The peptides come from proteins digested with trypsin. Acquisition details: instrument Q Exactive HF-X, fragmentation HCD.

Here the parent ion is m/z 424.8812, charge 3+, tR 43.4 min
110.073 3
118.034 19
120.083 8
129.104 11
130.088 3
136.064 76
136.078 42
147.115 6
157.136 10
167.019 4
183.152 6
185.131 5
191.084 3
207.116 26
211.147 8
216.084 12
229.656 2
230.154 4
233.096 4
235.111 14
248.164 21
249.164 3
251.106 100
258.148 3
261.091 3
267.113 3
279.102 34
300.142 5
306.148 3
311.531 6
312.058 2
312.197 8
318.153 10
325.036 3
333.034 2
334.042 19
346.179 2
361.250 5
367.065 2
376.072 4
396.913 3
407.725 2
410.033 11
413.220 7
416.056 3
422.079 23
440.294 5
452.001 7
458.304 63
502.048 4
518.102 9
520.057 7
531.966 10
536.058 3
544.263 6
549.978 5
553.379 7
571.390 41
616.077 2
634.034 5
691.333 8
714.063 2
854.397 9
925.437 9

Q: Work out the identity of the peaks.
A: imm. H at 110.073, imm. F at 120.083, y1-H2O at 129.104, y1-NH3 at 130.088, imm. Y at 136.078, y1 at 147.115, a2 at 157.136, b2 at 185.131, y3++ at 207.116, y2-H2O at 258.148, y3 at 413.220, y4 at 544.263, y5 at 691.333, y6 at 854.397, y7 at 925.437

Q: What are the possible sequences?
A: IAYAYFMHEK (0.99)

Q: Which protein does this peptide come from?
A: Transcription-repair-coupling factor (mfd, A0A2X0SDE7, Brochothrix thermosphacta), residues 933 to 942.

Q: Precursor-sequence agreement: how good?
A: By calculation the m/z is 424.8742, which means an error of +16.4 ppm.